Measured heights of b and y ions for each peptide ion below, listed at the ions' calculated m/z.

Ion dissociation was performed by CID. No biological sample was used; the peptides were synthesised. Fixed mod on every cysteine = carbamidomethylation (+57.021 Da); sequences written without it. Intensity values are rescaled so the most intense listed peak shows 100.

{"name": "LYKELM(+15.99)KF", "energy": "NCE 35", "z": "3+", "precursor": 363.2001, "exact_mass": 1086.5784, "msms": [[166.086, 2, "y1"], [277.155, 6, "b2"], [342.175, 12, "y5 2+"], [397.709, 4, "b6 2+"], [405.250, 1, "b3"], [406.223, 45, "y6 2+"], [441.217, 2, "y3"], [461.757, 1, "b7 2+"], [487.754, 100, "y7 2+"], [683.343, 2, "y5"]]}

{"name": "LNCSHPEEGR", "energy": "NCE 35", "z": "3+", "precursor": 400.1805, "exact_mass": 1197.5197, "msms": [[228.134, 7, "b2"], [232.140, 4, "y2"], [294.143, 34, "y5 2+"], [306.632, 2, "b5 2+"], [361.183, 3, "y3"], [362.672, 8, "y6 2+"], [388.165, 6, "b3"], [406.188, 4, "y7 2+"], [486.204, 81, "y8 2+"], [490.226, 1, "y4"], [543.225, 100, "y9 2+"], [587.278, 13, "y5"], [612.256, 3, "b5"]]}

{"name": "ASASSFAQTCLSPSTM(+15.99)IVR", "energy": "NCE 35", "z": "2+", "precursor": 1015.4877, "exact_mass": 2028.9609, "msms": [[387.271, 2, "y3"], [534.307, 4, "y4"], [551.246, 2, "b6"], [622.283, 2, "b7"], [635.354, 3, "y5"], [722.387, 3, "y6"], [750.342, 5, "b8"], [819.439, 100, "y7"], [851.389, 5, "b9"], [857.419, 2, "y15 2+"], [900.935, 3, "y16 2+"], [906.471, 59, "y8"], [936.453, 3, "y17 2+"], [979.969, 2, "y18 2+"], [1019.555, 1, "y9"], [1124.504, 14, "b11"], [1179.586, 23, "y10"], [1211.536, 22, "b12"], [1280.634, 26, "y11"], [1395.621, 1, "b14"], [1408.692, 15, "y12"], [1479.729, 14, "y13"], [1496.669, 2, "b15"], [1626.798, 2, "y14"], [1643.704, 1, "b16"], [1756.788, 2, "b17"], [1855.856, 4, "b18"]]}

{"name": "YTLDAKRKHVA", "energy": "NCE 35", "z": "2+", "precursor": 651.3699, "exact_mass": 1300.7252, "msms": [[265.118, 8, "b2"], [326.182, 13, "y3"], [346.684, 1, "b6 2+"], [405.259, 12, "y7 2+"], [454.277, 5, "y4"], [462.772, 6, "y8 2+"], [488.782, 5, "b8 2+"], [493.229, 14, "b4"], [519.314, 19, "y9 2+"], [557.312, 14, "b9 2+"], [564.266, 2, "b5"], [569.838, 11, "y10 2+"], [606.846, 100, "b10 2+"], [610.378, 14, "y5"], [692.361, 2, "b6"], [738.473, 9, "y6"], [809.510, 29, "y7"], [848.462, 5, "b7"], [924.537, 11, "y8"], [976.557, 40, "b8"], [1037.621, 6, "y9"], [1113.616, 1, "b9"]]}

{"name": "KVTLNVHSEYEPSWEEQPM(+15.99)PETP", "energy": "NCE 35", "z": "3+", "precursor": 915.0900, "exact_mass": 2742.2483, "msms": [[328.211, 6, "b6 2+"], [329.218, 1, "b3"], [440.256, 1, "b8 2+"], [443.214, 8, "y4"], [504.777, 2, "b9 2+"], [586.309, 3, "b10 2+"], [590.249, 1, "y5"], [650.830, 36, "b11 2+"], [655.414, 3, "b6"], [687.302, 15, "y6"], [699.357, 4, "b12 2+"], [742.873, 7, "b13 2+"], [792.473, 4, "b7"], [815.360, 9, "y7"], [835.912, 25, "b14 2+"], [879.505, 14, "b8"], [900.434, 13, "b15 2+"], [944.403, 2, "y8"], [964.955, 19, "b16 2+"], [1028.984, 77, "b17 2+"], [1044.928, 1, "y17 2+"], [1073.446, 7, "y9"], [1077.510, 2, "b18 2+"], [1094.462, 1, "y18 2+"], [1151.484, 100, "y19 2+"], [1171.611, 2, "b10"], [1199.555, 2, "b20 2+"], [1258.550, 2, "y21 2+"], [1259.525, 1, "y10"], [1264.076, 30, "b21 2+"], [1300.653, 8, "b11"], [1308.084, 2, "y22 2+"], [1314.600, 66, "b22 2+"], [1443.610, 6, "y12"], [1572.652, 1, "y13"]]}

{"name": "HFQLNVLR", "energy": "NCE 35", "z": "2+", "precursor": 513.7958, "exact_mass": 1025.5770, "msms": [[175.119, 4, "y1"], [285.135, 47, "b2"], [288.203, 2, "y2"], [387.271, 2, "y3"], [413.193, 3, "b3"], [445.266, 6, "y7 2+"], [501.314, 10, "y4"], [526.277, 3, "b4"], [614.398, 25, "y5"], [640.320, 2, "b5"], [739.389, 4, "b6"], [742.457, 100, "y6"], [852.473, 6, "b7"], [889.525, 50, "y7"]]}

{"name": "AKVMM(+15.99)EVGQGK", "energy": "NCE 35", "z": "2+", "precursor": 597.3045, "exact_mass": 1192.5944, "msms": [[200.139, 23, "b2"], [204.134, 10, "y2"], [244.645, 2, "y5 2+"], [289.145, 2, "b5 2+"], [299.208, 18, "b3"], [332.193, 3, "y3"], [353.667, 2, "b6 2+"], [382.684, 7, "y7 2+"], [389.214, 38, "y4"], [403.201, 5, "b7 2+"], [430.248, 8, "b4"], [431.712, 2, "b8 2+"], [448.204, 3, "y8 2+"], [488.283, 31, "y5"], [495.741, 3, "b9 2+"], [497.738, 10, "y9 2+"], [524.252, 10, "b10 2+"], [561.786, 38, "y10 2+"], [577.284, 10, "b5"], [617.325, 20, "y6"], [706.326, 15, "b6"], [764.361, 18, "y7"], [805.395, 31, "b7"], [862.416, 10, "b8"], [895.401, 79, "y8"], [990.475, 23, "b9"], [994.470, 100, "y9"], [1047.496, 15, "b10"]]}

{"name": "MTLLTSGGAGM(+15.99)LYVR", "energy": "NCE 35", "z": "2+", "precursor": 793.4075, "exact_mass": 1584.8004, "msms": [[274.187, 15, "y2"], [346.180, 13, "b3"], [437.251, 35, "y3"], [441.729, 1, "y8 2+"], [459.264, 15, "b4"], [550.335, 34, "y4"], [560.311, 18, "b5"], [564.279, 7, "y11 2+"], [620.821, 13, "y12 2+"], [647.343, 15, "b6"], [677.363, 30, "y13 2+"], [697.370, 15, "y5"], [704.365, 10, "b7"], [727.887, 4, "y14 2+"], [754.392, 100, "y6"], [761.386, 27, "b8"], [825.429, 31, "y7"], [832.423, 31, "b9"], [882.450, 46, "y8"], [889.445, 7, "b10"], [939.472, 94, "y9"], [1026.504, 99, "y10"], [1036.480, 17, "b11"], [1127.551, 100, "y11"], [1149.564, 20, "b12"], [1240.635, 15, "y12"], [1312.628, 23, "b13"], [1353.719, 3, "y13"], [1411.696, 24, "b14"]]}

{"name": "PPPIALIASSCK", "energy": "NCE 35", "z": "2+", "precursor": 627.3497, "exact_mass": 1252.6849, "msms": [[195.113, 1, "b2"], [307.143, 1, "y2"], [394.175, 2, "y3"], [405.250, 3, "b4"], [476.287, 3, "b5"], [481.208, 4, "y4"], [481.771, 2, "y9 2+"], [530.297, 16, "y10 2+"], [552.245, 8, "y5"], [578.823, 100, "y11 2+"], [589.371, 3, "b6"], [665.329, 7, "y6"], [702.455, 4, "b7"], [773.492, 2, "b8"], [778.413, 6, "y7"], [849.450, 13, "y8"], [962.534, 3, "y9"], [1059.587, 30, "y10"], [1156.639, 4, "y11"]]}

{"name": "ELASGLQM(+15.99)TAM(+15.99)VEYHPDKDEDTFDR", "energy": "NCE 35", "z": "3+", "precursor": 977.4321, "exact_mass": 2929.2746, "msms": [[391.669, 8, "y6 2+"], [437.214, 4, "y3"], [458.225, 4, "b5"], [513.230, 4, "y8 2+"], [538.262, 24, "y4"], [571.309, 8, "b6"], [619.270, 40, "y10 2+"], [653.289, 4, "y5"], [687.800, 32, "y11 2+"], [699.367, 12, "b7"], [769.331, 32, "y12 2+"], [782.332, 32, "y6"], [833.853, 36, "y13 2+"], [846.403, 28, "b8"], [847.382, 12, "b15 2+"], [883.387, 24, "y14 2+"], [895.908, 28, "b16 2+"], [897.358, 20, "y7"], [947.450, 28, "b9"], [953.422, 4, "b17 2+"], [956.905, 44, "y15 2+"], [992.423, 44, "y16 2+"], [1025.453, 12, "y8"], [1042.947, 80, "y17 2+"], [1074.982, 12, "b19 2+"], [1116.465, 100, "y18 2+"], [1139.504, 24, "b20 2+"], [1140.480, 24, "y9"], [1165.523, 4, "b11"], [1180.494, 88, "y19 2+"], [1197.017, 16, "b21 2+"], [1237.533, 64, "y10"], [1247.541, 8, "b22 2+"], [1264.591, 12, "b12"], [1265.547, 96, "y21 2+"], [1309.063, 72, "y22 2+"], [1344.581, 44, "y23 2+"], [1374.592, 8, "y11"], [1378.589, 28, "b24 2+"], [1393.634, 12, "b13"], [1537.655, 4, "y12"]]}